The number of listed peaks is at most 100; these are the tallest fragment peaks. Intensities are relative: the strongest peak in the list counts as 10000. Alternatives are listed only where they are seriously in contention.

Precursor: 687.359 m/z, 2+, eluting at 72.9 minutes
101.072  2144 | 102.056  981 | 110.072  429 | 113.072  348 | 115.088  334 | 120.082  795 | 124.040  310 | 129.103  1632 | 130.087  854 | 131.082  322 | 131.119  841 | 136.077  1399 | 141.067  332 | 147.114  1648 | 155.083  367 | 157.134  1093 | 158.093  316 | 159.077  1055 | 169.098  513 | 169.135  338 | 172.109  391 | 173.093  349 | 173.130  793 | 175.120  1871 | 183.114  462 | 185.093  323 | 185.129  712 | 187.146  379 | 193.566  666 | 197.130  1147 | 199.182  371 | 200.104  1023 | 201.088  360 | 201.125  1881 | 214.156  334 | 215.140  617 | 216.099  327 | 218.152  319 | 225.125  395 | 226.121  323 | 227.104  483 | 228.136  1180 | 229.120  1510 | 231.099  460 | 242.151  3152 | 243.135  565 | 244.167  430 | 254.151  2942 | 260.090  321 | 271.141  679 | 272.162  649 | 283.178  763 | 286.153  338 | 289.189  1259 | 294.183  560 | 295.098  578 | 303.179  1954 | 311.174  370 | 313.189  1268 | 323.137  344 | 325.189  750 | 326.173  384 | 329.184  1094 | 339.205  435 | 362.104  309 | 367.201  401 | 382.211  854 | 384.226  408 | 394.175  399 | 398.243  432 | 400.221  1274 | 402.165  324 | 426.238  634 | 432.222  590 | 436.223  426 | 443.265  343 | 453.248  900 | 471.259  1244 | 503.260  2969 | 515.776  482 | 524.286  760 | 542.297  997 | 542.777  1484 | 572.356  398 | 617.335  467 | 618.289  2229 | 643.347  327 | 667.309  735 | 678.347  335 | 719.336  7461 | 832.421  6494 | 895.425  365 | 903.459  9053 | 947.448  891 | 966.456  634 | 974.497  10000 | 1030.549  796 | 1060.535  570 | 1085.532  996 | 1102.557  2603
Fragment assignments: 175.120 y1; 303.179 y2; 432.222 y3; 503.260 y4; 618.289 y5; 719.336 y6; 832.421 y7; 903.459 y8; 974.497 y9; 1102.557 y10; 159.077 b2; 272.162 b3; 400.221 b4; 471.259 b5; 542.297 b6; 158.093 y1-NH3; 286.153 y2-NH3; 1085.532 y10-NH3; 542.777 y10-H2O++; 141.067 b2-H2O; 254.151 b3-H2O; 382.211 b4-H2O; 453.248 b5-H2O; 524.286 b6-H2O; 131.082 a2; 244.167 a3; 443.265 a5; 157.134 int AI-CO; 172.109 int QA-CO; 173.093 int AE-CO; 173.130 int SL-CO; 183.114 int SL-H2O; 185.129 int AI; 187.146 int IT-CO; 197.130 int IT-H2O; 200.104 int QA; 201.088 int AE; 201.125 int SL; 214.156 int LQ-CO; 215.140 int IT; 242.151 int LQ; 271.141 int QAA; 311.174 int SLQ-H2O; 313.189 int LQA; 329.184 int SLQ; 384.226 int LQAA; 101.072 immonium Q; 102.056 immonium E
Best hit: ASLQAAITDAEQR
ID confidence: very high, 99%
Modified residues: none
Matched intensity: 72%
From protein: Keratin, type II cytoskeletal 78 (KRT78, Q8N1N4)
Location: 351-363
Species: Homo sapiens
Neutral mass: 1372.703 Da

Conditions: Sample source (organism): Homo sapiens. Fragmentation technique: HCD.